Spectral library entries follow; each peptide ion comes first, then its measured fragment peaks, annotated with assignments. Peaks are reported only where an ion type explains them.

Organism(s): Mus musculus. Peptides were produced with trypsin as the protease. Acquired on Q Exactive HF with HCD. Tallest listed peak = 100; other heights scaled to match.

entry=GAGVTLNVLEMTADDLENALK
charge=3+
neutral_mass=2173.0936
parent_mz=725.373
129.065/26.8 = b2
129.102/100.0 = y1-18
130.086/29.2 = y1-17
145.096/38.7 = internal-TA-28
147.112/45.4 = y1
159.075/10.9 = internal-AD-28
173.091/26.3 = internal-TA
183.112/16.7 = internal-VT-18
186.087/74.3 = b3
186.122/35.6 = internal-NV-28
187.071/11.1 = internal-AD
187.143/21.6 = internal-TL-28
201.122/17.1 = internal-VT
205.099/12.8 = internal-MT-28
214.117/27.4 = internal-NV
215.084/21.3 = internal-MT-18
215.138/35.6 = internal-TL
228.133/24.9 = internal-LN
233.094/26.7 = internal-MT
240.132/16.4 = internal-GVT-18
243.132/36.5 = internal-LE
257.159/94.9 = a4
258.143/13.9 = internal-GVT
260.196/33.0 = y2
285.154/30.6 = b4
297.118/12.6 = internal-ENA-18
299.169/11.0 = internal-NAL
302.095/18.8 = internal-ADD
315.129/11.2 = internal-ENA
327.200/29.1 = internal-LNV
329.180/41.1 = internal-TLN
331.232/27.3 = y3
368.191/12.5 = b5-18
386.199/13.3 = b5
445.275/66.3 = y4
456.243/13.8 = internal-NVLE
556.305/11.7 = y5-18
574.316/51.5 = y5
595.315/11.2 = b7-18
596.305/13.4 = b7-17
687.399/54.4 = y6
694.383/13.2 = b8-18
695.370/25.9 = b8-17
712.390/17.3 = b8
802.429/53.9 = y7
917.453/99.5 = y8
937.499/12.5 = b10-17
954.523/18.0 = b10
988.488/70.0 = y9
1089.535/43.9 = y10
1220.571/18.4 = y11
ID confidence: confident

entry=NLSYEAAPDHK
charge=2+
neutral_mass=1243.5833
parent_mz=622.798
129.102/29.7 = y1-18
136.076/14.0 = immonium Y
200.140/100.0 = a2
211.108/15.0 = b2-17
228.135/44.1 = b2
266.163/10.3 = y2-18
284.172/47.7 = y2
297.156/17.3 = b3-18
350.147/10.3 = internal-PDH
478.240/10.2 = y4-18
496.253/45.7 = y4
567.287/15.0 = y5
638.327/12.6 = y6
767.363/16.1 = y7
930.427/13.9 = y8
1017.460/23.2 = y9
ID confidence: confident

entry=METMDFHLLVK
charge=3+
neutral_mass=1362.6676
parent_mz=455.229
120.081/100.0 = immonium F
129.102/92.5 = y1-18
130.086/59.2 = y1-17
147.113/64.0 = y1
233.095/58.9 = a2
246.181/21.1 = y2
261.091/16.9 = b2
359.265/11.4 = y3
398.219/13.4 = internal-FHL
400.162/19.7 = internal-DFH
472.352/14.6 = y4
513.245/19.7 = internal-DFHL
609.409/13.6 = y5
871.499/18.9 = y7
ID confidence: confident

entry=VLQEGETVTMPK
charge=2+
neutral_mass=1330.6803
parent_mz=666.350
129.102/47.9 = y1-18
130.087/15.0 = y1-17
147.113/22.0 = y1
185.165/100.0 = a2
213.160/43.0 = b2
226.155/17.9 = y2-18
244.165/86.4 = y2
341.219/11.3 = b3
375.206/14.2 = y3
476.253/21.3 = y4
551.266/33.0 = y10-18^2
676.371/16.3 = y6
862.435/24.9 = y8
991.484/28.3 = y9
1102.510/15.2 = y10-17
1119.539/11.2 = y10
ID confidence: confident

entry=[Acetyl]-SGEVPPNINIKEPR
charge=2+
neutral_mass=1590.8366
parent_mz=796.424
130.050/4.8 = b1
159.076/5.6 = a2
169.061/15.6 = b2-18
175.119/15.0 = y1
187.071/85.9 = b2
200.139/4.0 = internal-NI-28
212.103/5.3 = internal-PN
228.134/8.5 = internal-NI
272.172/71.9 = y2
286.140/4.1 = internal-GEV
288.119/14.6 = a3
298.103/9.9 = b3-18
309.156/7.9 = internal-PPN
316.114/75.4 = b3
387.188/5.3 = a4
415.183/11.1 = b4
422.239/4.7 = internal-PPNI
423.225/10.7 = internal-EVPP
536.281/4.2 = internal-PPNIN
540.813/18.9 = y9^2
580.825/6.5 = y10-17^2
589.338/100.0 = y10^2
649.367/4.1 = internal-PPNINI
756.437/6.9 = y6
1080.616/17.8 = y9
1160.641/5.0 = y10-17
1177.668/67.3 = y10
ID confidence: confident